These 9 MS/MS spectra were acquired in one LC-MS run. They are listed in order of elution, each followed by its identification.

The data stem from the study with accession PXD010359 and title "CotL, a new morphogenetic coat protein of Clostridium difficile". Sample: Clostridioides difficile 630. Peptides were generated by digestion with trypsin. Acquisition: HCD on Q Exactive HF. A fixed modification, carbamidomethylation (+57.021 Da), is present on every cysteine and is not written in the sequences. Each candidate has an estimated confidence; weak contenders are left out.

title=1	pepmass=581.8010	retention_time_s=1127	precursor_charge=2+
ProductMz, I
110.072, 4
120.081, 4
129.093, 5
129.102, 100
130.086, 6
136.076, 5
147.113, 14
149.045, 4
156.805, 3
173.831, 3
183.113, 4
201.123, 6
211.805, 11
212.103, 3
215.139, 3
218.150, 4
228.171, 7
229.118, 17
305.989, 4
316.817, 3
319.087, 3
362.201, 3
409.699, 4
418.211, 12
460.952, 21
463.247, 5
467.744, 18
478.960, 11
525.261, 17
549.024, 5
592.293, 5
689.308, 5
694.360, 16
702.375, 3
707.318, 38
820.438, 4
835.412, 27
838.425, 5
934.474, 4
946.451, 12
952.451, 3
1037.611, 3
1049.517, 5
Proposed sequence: IDVKDETGSAK - 0.99
Modifications: none
Elemental formula: C48H83N13O20
Mass error: -0.2 ppm
Explained peaks: 147.113 y(1), 218.150 y(2), 362.201 y(4), 463.247 y(5), 592.293 y(6), 707.318 y(7), 835.412 y(8), 418.211 y(8)²⁺, 934.474 y(9), 467.744 y(9)²⁺, 1049.517 y(10), 525.261 y(10)²⁺, 229.118 b(2), 129.102 y(1)-H2O, 130.086 y(1)-NH3, 689.308 y(7)-H2O, 409.699 y(8)-NH3²⁺, 201.123 a(2), 228.171 internal VK

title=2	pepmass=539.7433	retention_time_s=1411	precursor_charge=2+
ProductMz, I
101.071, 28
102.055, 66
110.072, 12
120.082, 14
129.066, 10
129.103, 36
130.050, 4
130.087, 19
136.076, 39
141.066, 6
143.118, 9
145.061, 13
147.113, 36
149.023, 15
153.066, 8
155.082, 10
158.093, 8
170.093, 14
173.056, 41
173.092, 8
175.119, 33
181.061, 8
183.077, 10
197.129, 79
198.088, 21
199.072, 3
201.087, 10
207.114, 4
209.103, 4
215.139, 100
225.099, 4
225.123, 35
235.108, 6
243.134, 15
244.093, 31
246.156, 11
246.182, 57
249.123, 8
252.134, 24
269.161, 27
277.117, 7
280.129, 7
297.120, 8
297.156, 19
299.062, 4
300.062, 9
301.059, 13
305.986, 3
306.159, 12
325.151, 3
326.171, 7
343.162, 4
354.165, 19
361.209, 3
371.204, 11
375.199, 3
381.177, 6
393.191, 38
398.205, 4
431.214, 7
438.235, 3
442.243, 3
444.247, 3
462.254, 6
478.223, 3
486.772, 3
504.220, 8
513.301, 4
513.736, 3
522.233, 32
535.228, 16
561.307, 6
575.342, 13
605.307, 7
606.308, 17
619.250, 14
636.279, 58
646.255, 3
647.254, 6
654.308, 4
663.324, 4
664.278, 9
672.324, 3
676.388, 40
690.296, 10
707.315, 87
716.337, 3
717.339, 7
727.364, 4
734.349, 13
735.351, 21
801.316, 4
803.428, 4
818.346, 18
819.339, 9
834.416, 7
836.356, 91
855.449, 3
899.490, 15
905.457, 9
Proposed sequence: ELEANESMR - 0.99
Modifications: none
Elemental formula: C42H71N13O18S
Mass error: -3.7 ppm
Explained peaks: 175.119 y(1), 306.159 y(2), 393.191 y(3), 522.233 y(4), 636.279 y(5), 707.315 y(6), 354.165 y(6)²⁺, 836.356 y(7), 243.134 b(2), 158.093 y(1)-NH3, 504.220 y(4)-H2O, 619.250 y(5)-NH3, 690.296 y(6)-NH3, 818.346 y(7)-H2O, 819.339 y(7)-NH3, 225.123 b(2)-H2O, 102.055 a(1), 215.139 a(2)

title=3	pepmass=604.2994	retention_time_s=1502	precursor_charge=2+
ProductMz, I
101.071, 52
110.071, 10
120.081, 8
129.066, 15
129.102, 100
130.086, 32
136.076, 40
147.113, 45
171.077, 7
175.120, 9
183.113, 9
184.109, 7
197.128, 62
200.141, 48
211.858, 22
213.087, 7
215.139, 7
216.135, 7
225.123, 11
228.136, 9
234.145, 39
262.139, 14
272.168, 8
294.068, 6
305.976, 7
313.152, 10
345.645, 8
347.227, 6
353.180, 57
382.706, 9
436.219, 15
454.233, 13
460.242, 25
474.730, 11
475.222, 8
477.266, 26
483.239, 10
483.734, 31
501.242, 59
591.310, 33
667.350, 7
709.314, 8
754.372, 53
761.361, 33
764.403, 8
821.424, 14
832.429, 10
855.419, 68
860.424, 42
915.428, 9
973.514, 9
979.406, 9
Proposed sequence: (pyro)-QIQTYNSKDK - 0.99
Modifications: cyclisation to pyroglutamate on the N-terminus
Elemental formula: C52H82N14O19
Mass error: -3.2 ppm
Explained peaks: 147.113 y(1), 262.139 y(2), 477.266 y(4), 591.310 y(5), 754.372 y(6), 855.419 y(7), 225.123 b(2), 353.180 b(3), 454.233 b(4), 129.102 y(1)-H2O, 130.086 y(1)-NH3, 460.242 y(4)-NH3, 483.239 y(8)-H2O²⁺, 483.734 y(8)-NH3²⁺, 436.219 b(4)-H2O, 197.128 a(2), 216.135 internal SK, 101.071 Imm-Q, 136.076 Imm-Y

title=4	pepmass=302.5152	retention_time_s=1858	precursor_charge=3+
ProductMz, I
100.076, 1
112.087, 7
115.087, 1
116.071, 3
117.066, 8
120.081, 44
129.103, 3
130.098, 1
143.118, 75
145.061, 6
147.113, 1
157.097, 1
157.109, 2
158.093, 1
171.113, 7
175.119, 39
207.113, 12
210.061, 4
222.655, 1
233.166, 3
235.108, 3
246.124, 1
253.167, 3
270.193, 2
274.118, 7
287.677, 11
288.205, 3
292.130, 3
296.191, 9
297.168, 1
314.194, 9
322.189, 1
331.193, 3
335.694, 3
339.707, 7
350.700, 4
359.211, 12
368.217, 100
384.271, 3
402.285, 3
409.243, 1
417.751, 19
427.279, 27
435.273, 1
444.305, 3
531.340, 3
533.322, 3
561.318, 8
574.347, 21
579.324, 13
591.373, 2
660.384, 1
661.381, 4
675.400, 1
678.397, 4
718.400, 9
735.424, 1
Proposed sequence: AVGSFLRR - 0.99
Modifications: none
Elemental formula: C40H68N14O10
Mass error: -0.6 ppm
Explained peaks: 175.119 y(1), 444.305 y(3), 222.655 y(3)²⁺, 591.373 y(4), 296.191 y(4)²⁺, 339.707 y(5)²⁺, 735.424 y(6), 368.217 y(6)²⁺, 417.751 y(7)²⁺, 171.113 b(2), 157.109 y(1)-H2O, 158.093 y(1)-NH3, 314.194 y(2)-NH3, 427.279 y(3)-NH3, 574.347 y(4)-NH3, 287.677 y(4)-NH3²⁺, 661.381 y(5)-NH3, 331.193 y(5)-NH3²⁺, 718.400 y(6)-NH3, 359.211 y(6)-H2O²⁺, 143.118 a(2), 117.066 internal GS-CO, 129.103 internal VG-CO, 145.061 internal GS, 157.097 internal VG, 207.113 internal SF-CO, 235.108 internal SF, 270.193 internal LR, 274.118 internal GSF-H2O, 292.130 internal GSF, 112.087 Imm-R-NH3, 120.081 Imm-F

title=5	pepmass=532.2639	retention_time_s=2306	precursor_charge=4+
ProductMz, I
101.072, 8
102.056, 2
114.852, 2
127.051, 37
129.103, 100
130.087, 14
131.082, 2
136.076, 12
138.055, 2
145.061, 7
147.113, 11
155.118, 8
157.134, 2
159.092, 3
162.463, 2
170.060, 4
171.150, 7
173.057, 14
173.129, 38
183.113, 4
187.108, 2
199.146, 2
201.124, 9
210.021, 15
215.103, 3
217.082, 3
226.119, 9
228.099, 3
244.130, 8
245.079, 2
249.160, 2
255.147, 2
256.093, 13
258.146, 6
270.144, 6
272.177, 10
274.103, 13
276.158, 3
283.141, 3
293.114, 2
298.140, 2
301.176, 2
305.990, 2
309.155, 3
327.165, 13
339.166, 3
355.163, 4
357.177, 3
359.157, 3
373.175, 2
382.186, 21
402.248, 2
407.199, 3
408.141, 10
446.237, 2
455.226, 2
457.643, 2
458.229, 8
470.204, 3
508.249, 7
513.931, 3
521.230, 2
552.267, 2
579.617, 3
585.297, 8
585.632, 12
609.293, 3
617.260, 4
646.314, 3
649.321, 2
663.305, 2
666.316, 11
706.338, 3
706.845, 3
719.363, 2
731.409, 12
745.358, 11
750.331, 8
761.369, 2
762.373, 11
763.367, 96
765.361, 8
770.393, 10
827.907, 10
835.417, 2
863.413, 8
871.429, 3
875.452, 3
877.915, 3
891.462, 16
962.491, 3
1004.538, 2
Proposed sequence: GDTVVDKDEYIKPGTTMEK - 0.99
Modifications: none
Elemental formula: C91H148N22O34S
Mass error: +0.7 ppm
Explained peaks: 147.113 y(1), 276.158 y(2), 407.199 y(3), 508.249 y(4), 609.293 y(5), 666.316 y(6), 763.367 y(7), 382.186 y(7)²⁺, 891.462 y(8), 446.237 y(8)²⁺, 1004.538 y(9), 706.338 y(12)²⁺, 770.393 y(13)²⁺, 513.931 y(13)³⁺, 827.907 y(14)²⁺, 552.267 y(14)³⁺, 585.297 y(15)³⁺, 173.057 b(2), 274.103 b(3), 373.175 b(4), 455.226 b(12)³⁺, 129.103 y(1)-H2O, 130.087 y(1)-NH3, 258.146 y(2)-H2O, 745.358 y(7)-H2O, 256.093 b(3)-H2O, 355.163 b(4)-H2O, 145.061 a(2), 171.150 internal VV-CO, 173.129 internal TV-CO, 183.113 internal TV-H2O, 187.108 internal VD-CO, 199.146 internal VV, 201.124 internal TV, 215.103 internal VD, 217.082 internal DT, 244.130 internal DK, 245.079 internal DE, 293.114 internal EY, 357.177 internal PGTT, 359.157 internal DKD, 408.141 internal DEY, 458.229 internal VDKD, 521.230 internal DEYI, 617.260 internal PGTTME, 102.056 Imm-E, 136.076 Imm-Y, 585.632 y(15)³⁺ 13C, 706.845 y(12)²⁺ 13C

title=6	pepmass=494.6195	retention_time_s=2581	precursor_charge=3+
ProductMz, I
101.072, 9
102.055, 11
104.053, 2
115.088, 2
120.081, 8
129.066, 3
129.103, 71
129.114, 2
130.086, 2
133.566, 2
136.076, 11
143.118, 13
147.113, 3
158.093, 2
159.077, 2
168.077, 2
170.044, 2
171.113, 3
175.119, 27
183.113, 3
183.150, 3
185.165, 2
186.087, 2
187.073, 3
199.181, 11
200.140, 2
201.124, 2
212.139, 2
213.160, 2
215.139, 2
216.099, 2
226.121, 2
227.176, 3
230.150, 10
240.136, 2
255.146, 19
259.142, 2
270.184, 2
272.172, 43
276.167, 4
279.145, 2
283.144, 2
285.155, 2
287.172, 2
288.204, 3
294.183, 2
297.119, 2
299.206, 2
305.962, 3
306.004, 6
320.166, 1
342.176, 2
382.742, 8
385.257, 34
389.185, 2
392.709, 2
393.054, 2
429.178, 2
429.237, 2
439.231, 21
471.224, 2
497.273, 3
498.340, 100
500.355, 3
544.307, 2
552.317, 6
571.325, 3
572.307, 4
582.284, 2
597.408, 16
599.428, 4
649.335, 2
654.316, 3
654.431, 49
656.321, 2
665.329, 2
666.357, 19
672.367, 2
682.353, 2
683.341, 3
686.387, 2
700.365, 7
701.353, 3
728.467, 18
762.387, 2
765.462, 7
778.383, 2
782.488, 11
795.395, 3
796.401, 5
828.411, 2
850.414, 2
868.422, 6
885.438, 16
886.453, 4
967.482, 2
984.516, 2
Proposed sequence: TKGLNGEQGVIIPR - 0.98
Modifications: none
Elemental formula: C64H112N20O20
Mass error: +0.3 ppm
Explained peaks: 175.119 y(1), 272.172 y(2), 385.257 y(3), 498.340 y(4), 597.408 y(5), 299.206 y(5)²⁺, 654.431 y(6), 782.488 y(7), 230.150 b(2), 287.172 b(3), 571.325 b(6), 700.365 b(7), 885.438 b(9), 984.516 b(10), 158.093 y(1)-NH3, 255.146 y(2)-NH3, 765.462 y(7)-NH3, 212.139 b(2)-H2O, 497.273 b(5)-NH3, 682.353 b(7)-H2O, 683.341 b(7)-NH3, 342.176 b(7)-NH3²⁺, 868.422 b(9)-NH3, 967.482 b(10)-NH3, 672.367 a(7), 143.118 internal GL-CO, 159.077 internal GE-CO, 171.113 internal GL, 185.165 internal VI-CO, 186.087 internal QG, 187.073 internal GE, 199.181 internal II-CO, 213.160 internal VI, 227.176 internal II, 270.184 internal GVI, 285.155 internal GLN, 101.072 Imm-Q, 102.055 Imm-E, 129.114 Imm-R
Likely interfering peptide: IDKTNLENIYTR/3 at m/z 493.93, with 276.167 y(2), 439.231 y(3), 552.317 y(4), 572.307 b(5), 666.357 y(5), 795.395 y(6)

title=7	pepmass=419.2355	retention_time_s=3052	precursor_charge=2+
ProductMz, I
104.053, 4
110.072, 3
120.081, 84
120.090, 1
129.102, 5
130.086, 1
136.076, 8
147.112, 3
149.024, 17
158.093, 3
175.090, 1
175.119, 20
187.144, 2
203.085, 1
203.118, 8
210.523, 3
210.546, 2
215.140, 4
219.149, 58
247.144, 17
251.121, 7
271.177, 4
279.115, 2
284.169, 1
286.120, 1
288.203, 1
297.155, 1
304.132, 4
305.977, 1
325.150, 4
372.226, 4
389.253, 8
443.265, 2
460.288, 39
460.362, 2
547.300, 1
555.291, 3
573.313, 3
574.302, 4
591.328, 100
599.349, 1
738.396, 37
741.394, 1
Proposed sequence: VFMATLR - 0.99
Modifications: none
Elemental formula: C38H64N10O9S
Mass error: -1.7 ppm
Explained peaks: 175.119 y(1), 288.203 y(2), 389.253 y(3), 460.288 y(4), 591.328 y(5), 738.396 y(6), 247.144 b(2), 158.093 y(1)-NH3, 271.177 y(2)-NH3, 372.226 y(3)-NH3, 443.265 y(4)-NH3, 573.313 y(5)-H2O, 574.302 y(5)-NH3, 219.149 a(2), 175.090 internal MA-CO, 187.144 internal TL-CO, 203.085 internal MA, 215.140 internal TL, 251.121 internal FM-CO, 279.115 internal FM, 286.120 internal MAT-H2O, 304.132 internal MAT, 104.053 Imm-M, 120.081 Imm-F

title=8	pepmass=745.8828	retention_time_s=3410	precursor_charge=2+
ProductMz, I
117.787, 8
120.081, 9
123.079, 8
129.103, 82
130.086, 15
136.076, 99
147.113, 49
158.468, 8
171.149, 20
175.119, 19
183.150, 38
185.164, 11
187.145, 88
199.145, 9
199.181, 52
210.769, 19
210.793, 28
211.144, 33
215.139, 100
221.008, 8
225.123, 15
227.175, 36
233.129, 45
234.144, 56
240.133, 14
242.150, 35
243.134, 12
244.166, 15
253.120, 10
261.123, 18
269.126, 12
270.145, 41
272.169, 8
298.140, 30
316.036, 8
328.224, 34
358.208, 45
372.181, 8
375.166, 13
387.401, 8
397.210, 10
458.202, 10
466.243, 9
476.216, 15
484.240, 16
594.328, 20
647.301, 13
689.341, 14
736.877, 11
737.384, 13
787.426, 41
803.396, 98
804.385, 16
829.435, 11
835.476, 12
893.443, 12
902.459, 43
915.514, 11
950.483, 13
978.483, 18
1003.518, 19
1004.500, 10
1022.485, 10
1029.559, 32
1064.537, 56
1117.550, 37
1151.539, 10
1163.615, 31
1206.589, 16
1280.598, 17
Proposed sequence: LPYNTVGVYSYSK - 0.99
Modifications: none
Elemental formula: C70H103N15O21
Mass error: +3.9 ppm
Explained peaks: 147.113 y(1), 234.144 y(2), 397.210 y(3), 484.240 y(4), 647.301 y(5), 803.396 y(7), 902.459 y(8), 1003.518 y(9), 1117.550 y(10), 1280.598 y(11), 689.341 y(12)²⁺, 211.144 b(2), 129.103 y(1)-H2O, 130.086 y(1)-NH3, 183.150 a(2), 736.877 parent-H2O²⁺, 375.166 internal PYN, 476.216 internal PYNT, 136.076 Imm-Y, 737.384 parent-H2O²⁺ 13C

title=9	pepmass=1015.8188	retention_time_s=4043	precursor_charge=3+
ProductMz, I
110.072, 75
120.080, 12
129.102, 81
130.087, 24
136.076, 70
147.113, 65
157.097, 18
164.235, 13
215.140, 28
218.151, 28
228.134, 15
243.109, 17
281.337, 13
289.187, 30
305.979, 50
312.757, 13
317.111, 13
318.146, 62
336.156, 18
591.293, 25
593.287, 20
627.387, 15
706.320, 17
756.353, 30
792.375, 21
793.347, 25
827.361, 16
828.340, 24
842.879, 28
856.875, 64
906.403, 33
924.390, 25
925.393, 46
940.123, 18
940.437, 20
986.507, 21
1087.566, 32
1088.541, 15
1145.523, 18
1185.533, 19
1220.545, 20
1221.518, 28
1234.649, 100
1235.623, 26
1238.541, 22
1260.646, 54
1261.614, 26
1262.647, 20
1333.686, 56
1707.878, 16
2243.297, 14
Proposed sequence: GVAPMHYAFMGGGGNQHVFTEETGPAIAAK - 0.90
Modifications: none
Elemental formula: C135H201N37O40S2
Mass error: +2.4 ppm
Explained peaks: 147.113 y(1), 218.151 y(2), 289.187 y(3), 627.387 y(7), 986.507 y(10), 1087.566 y(11), 1234.649 y(12), 1333.686 y(13), 157.097 b(2), 228.134 b(3), 593.287 b(6), 756.353 b(7), 856.875 b(17)²⁺, 906.403 b(18)²⁺, 1238.541 b(24)²⁺, 130.087 y(1)-NH3, 129.102 a(2), 243.109 internal NQ, 110.072 Imm-H, 120.080 Imm-F, 136.076 Imm-Y